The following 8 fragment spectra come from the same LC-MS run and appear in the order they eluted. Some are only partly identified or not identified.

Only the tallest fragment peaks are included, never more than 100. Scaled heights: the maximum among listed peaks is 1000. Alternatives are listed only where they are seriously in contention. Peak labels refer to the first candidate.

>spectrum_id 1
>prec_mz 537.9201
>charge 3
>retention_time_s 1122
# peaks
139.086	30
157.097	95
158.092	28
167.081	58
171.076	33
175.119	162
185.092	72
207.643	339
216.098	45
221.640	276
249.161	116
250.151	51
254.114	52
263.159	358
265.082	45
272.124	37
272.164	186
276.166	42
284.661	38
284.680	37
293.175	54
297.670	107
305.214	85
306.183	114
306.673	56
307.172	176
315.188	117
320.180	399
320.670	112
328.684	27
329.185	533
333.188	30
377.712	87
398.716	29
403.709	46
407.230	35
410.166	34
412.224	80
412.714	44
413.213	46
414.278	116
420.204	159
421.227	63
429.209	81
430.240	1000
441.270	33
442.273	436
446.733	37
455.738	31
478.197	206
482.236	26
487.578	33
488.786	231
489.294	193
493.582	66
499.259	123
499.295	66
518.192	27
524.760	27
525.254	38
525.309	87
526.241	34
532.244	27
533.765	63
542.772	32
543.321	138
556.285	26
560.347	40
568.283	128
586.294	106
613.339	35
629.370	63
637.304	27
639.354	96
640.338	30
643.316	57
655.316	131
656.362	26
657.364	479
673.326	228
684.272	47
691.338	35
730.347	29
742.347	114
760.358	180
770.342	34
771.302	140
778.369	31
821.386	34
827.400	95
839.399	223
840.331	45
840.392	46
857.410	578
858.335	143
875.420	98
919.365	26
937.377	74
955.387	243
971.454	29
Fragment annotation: 175.119 y1 +R, 276.166 y2 +T, 333.188 y3 +G, 430.240 y4 +P, 684.272 y6 +SS(ph), 771.302 y7 +S, 858.335 y8 +S, 955.387 y9 +P, 478.197 y9²⁺, 442.273 b1 +(tmtpro)-H, 221.640 b1²⁺, 543.321 b2 +T, 272.164 b2²⁺, 657.364 b3 +N, 329.185 b3²⁺, 377.712 b4²⁺ +P, 421.227 b5²⁺ +S, 158.092 y1-NH3, 413.213 y4-NH3, 499.259 y5-H3PO4, 586.294 y6-H3PO4, 673.326 y7-H3PO4, 760.358 y8-H3PO4, 840.331 y8-H2O, 857.410 y9-H3PO4, 937.377 y9-H2O, 429.209 y9-H3PO4²⁺, 971.454 y10-H3PO4, 525.309 b2-H2O, 263.159 b2-H2O²⁺, 639.354 b3-H2O, 640.338 b3-NH3, 320.180 b3-H2O²⁺, 320.670 b3-NH3²⁺, 412.714 b5-NH3²⁺, 455.738 b6-H2O²⁺, 542.772 b8-H3PO4²⁺, 414.278 a1, 629.370 a3, 532.244 parent-NH3³⁺, 157.097 internal PS-CO, 167.081 internal PS-H2O, 185.092 internal PS, 216.098 internal TN, 254.114 internal PSS-H2O, 272.124 internal PSS, 305.214 tag ion
Peptide: (tmtpro)-HTNPSSSS(ph)PGTR [near certain, 98%]
Explained intensity: 66%
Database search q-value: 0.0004
Order not shown by the fragments: S7-S8

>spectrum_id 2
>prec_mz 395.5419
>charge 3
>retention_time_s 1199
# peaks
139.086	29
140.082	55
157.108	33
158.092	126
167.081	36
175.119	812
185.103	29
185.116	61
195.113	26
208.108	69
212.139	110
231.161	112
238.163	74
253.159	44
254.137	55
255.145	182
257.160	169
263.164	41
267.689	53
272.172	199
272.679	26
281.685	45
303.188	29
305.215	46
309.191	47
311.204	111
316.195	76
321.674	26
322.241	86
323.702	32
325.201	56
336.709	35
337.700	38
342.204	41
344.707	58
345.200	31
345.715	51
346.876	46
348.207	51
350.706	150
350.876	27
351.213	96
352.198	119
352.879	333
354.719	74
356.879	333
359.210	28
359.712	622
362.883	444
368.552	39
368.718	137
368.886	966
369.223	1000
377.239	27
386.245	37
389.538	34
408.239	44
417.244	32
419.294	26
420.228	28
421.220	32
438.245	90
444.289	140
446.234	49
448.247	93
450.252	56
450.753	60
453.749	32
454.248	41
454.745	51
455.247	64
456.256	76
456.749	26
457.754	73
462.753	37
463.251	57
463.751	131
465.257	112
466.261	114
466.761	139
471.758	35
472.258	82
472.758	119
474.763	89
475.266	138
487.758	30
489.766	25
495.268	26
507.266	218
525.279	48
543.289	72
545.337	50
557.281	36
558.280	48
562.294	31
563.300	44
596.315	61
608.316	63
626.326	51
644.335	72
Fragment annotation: 175.119 y1 +R, 272.172 y2 +P, 369.223 y3 +P, 185.116 y3²⁺, 231.161 b1²⁺ +(tmtpro)-R, 281.685 b2²⁺ +T, 325.201 b3²⁺ +S, 157.108 y1-H2O, 158.092 y1-NH3, 255.145 y2-NH3, 351.213 y3-H2O, 352.198 y3-NH3, 438.245 y4-H3PO4, 525.279 y5-H3PO4, 626.326 y6-H3PO4, 545.337 b2-NH3, 272.679 b2-H2O²⁺, 316.195 b3-H2O²⁺, 359.712 b4-H3PO4²⁺, 408.239 b5-H3PO4²⁺, 362.883 parent-H3PO4³⁺, 389.538 parent-H2O³⁺, 305.215 tag ion
Peptide: (tmtpro)-RTSS(ph)PPR [toss-up, 45%] or (tmtpro)-RTS(ph)SPPR [toss-up, 40%] or (tmtpro)-RT(ph)SSPPR [long shot, 10%]

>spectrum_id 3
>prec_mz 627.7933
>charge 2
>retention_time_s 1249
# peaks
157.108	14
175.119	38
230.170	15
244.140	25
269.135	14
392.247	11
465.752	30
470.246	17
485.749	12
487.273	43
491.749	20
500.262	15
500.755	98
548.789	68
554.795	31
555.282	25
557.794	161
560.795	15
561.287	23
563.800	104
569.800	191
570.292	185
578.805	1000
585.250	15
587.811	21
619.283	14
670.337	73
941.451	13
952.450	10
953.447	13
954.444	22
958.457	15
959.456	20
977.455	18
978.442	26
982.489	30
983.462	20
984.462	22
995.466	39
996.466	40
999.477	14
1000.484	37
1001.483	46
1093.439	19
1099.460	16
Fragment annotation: 175.119 y1 +R, 585.250 y4 +RSS(ph), 392.247 b1 +(tmtpro)-S, 670.337 b3 +YD, 157.108 y1-H2O, 244.140 y2-H3PO4, 487.273 y4-H3PO4, 982.489 b6-H3PO4, 491.749 b6-H3PO4²⁺, 578.805 parent-H3PO4²⁺, 619.283 parent-NH3²⁺
Peptide: (tmtpro)-SYDRSS(ph)R [likely, 65%] or (tmtpro)-SYDRS(ph)SR [long shot, 25%]

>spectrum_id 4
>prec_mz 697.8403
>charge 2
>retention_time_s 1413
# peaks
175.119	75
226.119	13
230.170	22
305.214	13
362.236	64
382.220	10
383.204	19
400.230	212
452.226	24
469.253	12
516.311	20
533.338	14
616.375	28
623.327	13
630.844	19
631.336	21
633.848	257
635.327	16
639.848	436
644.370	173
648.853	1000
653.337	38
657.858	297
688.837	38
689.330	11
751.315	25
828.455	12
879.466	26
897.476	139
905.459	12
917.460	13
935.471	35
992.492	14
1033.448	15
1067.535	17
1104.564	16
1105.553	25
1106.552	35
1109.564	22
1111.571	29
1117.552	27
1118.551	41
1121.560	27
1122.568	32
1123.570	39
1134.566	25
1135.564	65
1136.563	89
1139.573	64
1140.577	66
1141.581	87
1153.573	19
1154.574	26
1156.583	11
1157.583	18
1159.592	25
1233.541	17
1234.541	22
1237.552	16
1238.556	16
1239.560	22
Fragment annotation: 175.119 y1 +R, 400.230 y3 +PQ, 751.315 y6 +PSS(ph), 1033.448 y9 +PGQ, 362.236 b1 +(tmtpro)-G, 516.311 b3 +PG, 644.370 b4 +Q, 828.455 b6 +PS, 382.220 y3-H2O, 383.204 y3-NH3, 469.253 y4-H3PO4, 653.337 y6-H3PO4, 935.471 y9-H3PO4, 897.476 b7-H3PO4, 616.375 a4, 648.853 parent-H3PO4²⁺, 688.837 parent-H2O²⁺, 689.330 parent-NH3²⁺, 226.119 internal QP, 305.214 tag ion
Peptide: (tmtpro)-GPGQPSS(ph)PQR [near certain, 99%]
Explained intensity: 48%
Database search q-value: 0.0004
Order not shown by the fragments: P2-G3, P5-S6, P8-Q9

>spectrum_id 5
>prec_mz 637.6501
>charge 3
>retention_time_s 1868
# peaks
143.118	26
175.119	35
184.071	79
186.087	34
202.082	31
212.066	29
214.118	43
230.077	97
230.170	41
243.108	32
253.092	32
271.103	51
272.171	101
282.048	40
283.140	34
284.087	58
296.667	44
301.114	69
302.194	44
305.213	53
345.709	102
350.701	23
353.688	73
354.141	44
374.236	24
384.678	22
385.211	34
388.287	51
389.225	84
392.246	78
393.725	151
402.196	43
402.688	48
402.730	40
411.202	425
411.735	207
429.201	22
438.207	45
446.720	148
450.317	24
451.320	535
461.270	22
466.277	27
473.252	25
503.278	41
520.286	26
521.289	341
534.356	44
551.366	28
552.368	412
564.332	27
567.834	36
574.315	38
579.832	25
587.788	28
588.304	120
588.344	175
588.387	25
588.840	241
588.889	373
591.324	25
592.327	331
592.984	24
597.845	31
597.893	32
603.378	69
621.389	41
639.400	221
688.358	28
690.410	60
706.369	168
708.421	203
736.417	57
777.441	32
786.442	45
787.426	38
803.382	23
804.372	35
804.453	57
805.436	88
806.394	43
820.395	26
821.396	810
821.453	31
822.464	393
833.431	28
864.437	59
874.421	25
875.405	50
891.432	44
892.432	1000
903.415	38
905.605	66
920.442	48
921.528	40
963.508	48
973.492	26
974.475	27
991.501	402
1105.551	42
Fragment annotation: 451.320 y1 +K(tmtpro), 552.368 y2 +T, 639.400 y3 +S, 806.394 y4 +S(ph), 920.442 y5 +N, 392.246 b1 +(tmtpro)-S, 521.289 b2 +E, 592.327 b3 +A, 706.369 b4 +N, 821.396 b5 +D, 892.432 b6 +A, 991.501 b7 +V, 1105.551 b8 +N, 534.356 y2-H2O, 621.389 y3-H2O, 708.421 y4-H3PO4, 822.464 y5-H3PO4, 903.415 y5-NH3, 411.735 y5-H3PO4²⁺, 921.528 y6-H3PO4, 461.270 y6-H3PO4²⁺, 503.278 b2-H2O, 574.315 b3-H2O, 688.358 b4-H2O, 803.382 b5-H2O, 804.372 b5-NH3, 874.421 b6-H2O, 875.405 b6-NH3, 973.492 b7-H2O, 974.475 b7-NH3, 564.332 a3, 864.437 a6, 963.508 a7, 186.087 internal AN, 202.082 internal ND-CO, 214.118 internal VN, 230.077 internal ND, 282.048 internal NS(ph), 301.114 internal AND, 305.213 tag ion
Peptide: (tmtpro)-SEANDAVNS(ph)STK(tmtpro) [near certain, 98%]
Explained intensity: 61%
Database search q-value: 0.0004
Order not shown by the fragments: none

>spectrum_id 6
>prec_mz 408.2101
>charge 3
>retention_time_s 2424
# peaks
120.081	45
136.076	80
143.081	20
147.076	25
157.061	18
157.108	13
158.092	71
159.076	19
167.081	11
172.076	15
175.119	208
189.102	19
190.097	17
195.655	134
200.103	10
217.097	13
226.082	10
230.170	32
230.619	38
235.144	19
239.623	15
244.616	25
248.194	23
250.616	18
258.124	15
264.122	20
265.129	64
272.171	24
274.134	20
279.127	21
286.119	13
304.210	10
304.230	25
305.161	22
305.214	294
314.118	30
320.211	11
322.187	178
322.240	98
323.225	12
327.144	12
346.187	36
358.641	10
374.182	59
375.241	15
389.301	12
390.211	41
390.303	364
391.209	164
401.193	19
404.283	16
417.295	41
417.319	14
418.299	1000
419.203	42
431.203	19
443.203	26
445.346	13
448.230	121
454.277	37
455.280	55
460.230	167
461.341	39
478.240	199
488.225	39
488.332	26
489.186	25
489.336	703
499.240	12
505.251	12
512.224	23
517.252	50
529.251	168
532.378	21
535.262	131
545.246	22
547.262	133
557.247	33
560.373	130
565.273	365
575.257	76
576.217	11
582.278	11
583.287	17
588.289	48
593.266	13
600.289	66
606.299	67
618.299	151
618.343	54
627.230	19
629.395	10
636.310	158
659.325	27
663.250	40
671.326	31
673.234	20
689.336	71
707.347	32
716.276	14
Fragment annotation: 175.119 y1 +R, 322.187 y2 +F, 489.186 y3 +S(ph), 576.217 y4 +S, 663.250 y5 +S, 418.299 b1 +(tmtpro)-I, 489.336 b2 +A, 560.373 b3 +A, 157.108 y1-H2O, 158.092 y1-NH3, 305.161 y2-NH3, 391.209 y3-H3PO4, 478.240 y4-H3PO4, 239.623 y4-H3PO4²⁺, 565.273 y5-H3PO4, 636.310 y6-H3PO4, 716.276 y6-H2O, 358.641 y6-H2O²⁺, 707.347 y7-H3PO4, 629.395 b4-H2O, 390.303 a1, 461.341 a2, 532.378 a3, 143.081 internal AA, 159.076 internal AS, 120.081 F immonium, 305.214 tag ion
Peptide: (tmtpro)-IAASSS(ph)FR [near certain, 98%]
Explained intensity: 59%
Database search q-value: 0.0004
Order not shown by the fragments: none

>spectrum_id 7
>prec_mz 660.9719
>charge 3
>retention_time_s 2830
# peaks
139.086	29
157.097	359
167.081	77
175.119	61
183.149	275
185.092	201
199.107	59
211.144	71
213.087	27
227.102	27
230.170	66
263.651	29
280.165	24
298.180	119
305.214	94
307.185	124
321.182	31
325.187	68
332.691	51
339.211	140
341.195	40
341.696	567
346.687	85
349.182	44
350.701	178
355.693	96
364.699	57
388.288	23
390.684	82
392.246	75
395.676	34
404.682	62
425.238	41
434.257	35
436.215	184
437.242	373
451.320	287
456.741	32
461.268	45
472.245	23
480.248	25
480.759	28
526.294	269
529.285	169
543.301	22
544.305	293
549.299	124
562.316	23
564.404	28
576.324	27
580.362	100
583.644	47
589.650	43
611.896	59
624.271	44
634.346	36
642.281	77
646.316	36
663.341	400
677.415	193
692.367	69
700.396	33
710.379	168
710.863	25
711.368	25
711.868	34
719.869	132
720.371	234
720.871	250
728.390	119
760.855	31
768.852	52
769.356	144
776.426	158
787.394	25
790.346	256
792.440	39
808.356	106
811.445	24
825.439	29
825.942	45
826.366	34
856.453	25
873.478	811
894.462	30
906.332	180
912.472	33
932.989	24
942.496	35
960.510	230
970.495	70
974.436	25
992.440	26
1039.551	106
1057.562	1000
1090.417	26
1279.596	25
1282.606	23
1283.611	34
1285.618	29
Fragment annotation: 175.119 y1 +R, 349.182 y3 +SS, 436.215 y4 +S, 549.299 y5 +L, 663.341 y6 +N, 776.426 y7 +L, 873.478 y8 +P, 437.242 y8²⁺, 960.510 y9 +S, 480.759 y9²⁺, 1057.562 y10 +P, 529.285 y10²⁺, 392.246 b1 +(tmtpro)-S, 646.316 y6-NH3, 856.453 y8-NH3, 942.496 y9-H2O, 472.245 y9-NH3²⁺, 1039.551 y10-H2O, 461.268 b2-H3PO4, 642.281 b3-H3PO4, 826.366 b5-H3PO4, 906.332 b5-H2O, 1090.417 b7-H2O, 325.187 internal PLN, 305.214 tag ion
Peptide: (tmtpro)-SS(ph)T(ph)PSPSPLNLSSSR [toss-up, 40%] or (tmtpro)-SST(ph)PS(ph)PSPLNLSSSR [long shot, 30%] or (tmtpro)-SS(ph)TPS(ph)PSPLNLSSSR [long shot, 30%]

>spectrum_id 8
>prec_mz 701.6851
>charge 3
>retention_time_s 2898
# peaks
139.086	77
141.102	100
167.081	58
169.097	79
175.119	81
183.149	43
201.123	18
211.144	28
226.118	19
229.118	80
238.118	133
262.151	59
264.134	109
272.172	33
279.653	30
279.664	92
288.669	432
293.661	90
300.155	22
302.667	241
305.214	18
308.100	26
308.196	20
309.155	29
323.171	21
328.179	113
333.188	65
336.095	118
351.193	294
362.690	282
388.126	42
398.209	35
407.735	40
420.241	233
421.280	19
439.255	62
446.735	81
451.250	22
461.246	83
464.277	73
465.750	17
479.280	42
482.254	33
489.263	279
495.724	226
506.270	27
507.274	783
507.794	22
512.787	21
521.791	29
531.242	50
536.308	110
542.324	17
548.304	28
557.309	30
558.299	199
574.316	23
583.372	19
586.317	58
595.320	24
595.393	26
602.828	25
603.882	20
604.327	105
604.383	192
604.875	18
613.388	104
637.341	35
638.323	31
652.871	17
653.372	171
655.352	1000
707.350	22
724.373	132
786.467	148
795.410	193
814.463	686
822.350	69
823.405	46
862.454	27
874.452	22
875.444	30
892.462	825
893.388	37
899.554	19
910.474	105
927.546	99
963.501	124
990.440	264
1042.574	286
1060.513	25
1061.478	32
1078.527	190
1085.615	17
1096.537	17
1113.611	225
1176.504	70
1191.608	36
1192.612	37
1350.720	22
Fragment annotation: 175.119 y1 +R, 262.151 y2 +S, 333.188 y3 +A, 461.246 y4 +Q, 558.299 y5 +P, 279.653 y5²⁺, 655.352 y6 +P, 328.179 y6²⁺, 822.350 y7 +S(ph), 893.388 y8 +A, 990.440 y9 +P, 495.724 y9²⁺, 1061.478 y10 +A, 531.242 y10²⁺, 1176.504 y11 +D, 420.241 b1 +(tmtpro)-D, 507.274 b2 +S, 604.327 b3 +P, 814.463 b5 +PL, 927.546 b6 +L, 1042.574 b7 +D, 1113.611 b8 +A, 637.341 y6-H2O, 638.323 y6-NH3, 724.373 y7-H3PO4, 362.690 y7-H3PO4²⁺, 795.410 y8-H3PO4, 398.209 y8-H3PO4²⁺, 892.462 y9-H3PO4, 446.735 y9-H3PO4²⁺, 963.501 y10-H3PO4, 482.254 y10-H3PO4²⁺, 1078.527 y11-H3PO4, 1191.608 y12-H3PO4, 489.263 b2-H2O, 586.317 b3-H2O, 1350.720 b11-H3PO4, 479.280 a2, 786.467 a5, 899.554 a6, 1085.615 a8, 141.102 internal AP-CO, 169.097 internal AP, 183.149 internal PL-CO, 201.123 internal LD-CO, 211.144 internal PL, 226.118 internal PQ, 229.118 internal LD, 300.155 internal LDA, 308.196 internal PPL, 323.171 internal PPQ, 336.095 internal PAS(ph), 421.280 internal PPLL, 439.255 internal PLLD, 536.308 internal PPLLD, 305.214 tag ion, 1192.612 y12-H3PO4 isotope
Peptide: (tmtpro)-DSPPLLDAPAS(ph)PPQASR [near certain, 99%]
Explained intensity: 74%
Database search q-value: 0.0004
Order not shown by the fragments: P4-L5

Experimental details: Derived from Homo sapiens. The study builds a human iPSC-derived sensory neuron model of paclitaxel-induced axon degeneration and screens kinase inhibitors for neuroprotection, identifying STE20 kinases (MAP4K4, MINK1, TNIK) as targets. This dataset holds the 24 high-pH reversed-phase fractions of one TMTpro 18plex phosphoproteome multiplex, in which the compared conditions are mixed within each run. Sample details: run type: fraction series; extract: Fe-NTA phosphopeptide enrichment; fraction: 21. Protease for the digest: trypsin. Peptides were fragmented with HCD and the spectra were recorded on Orbitrap Ascend.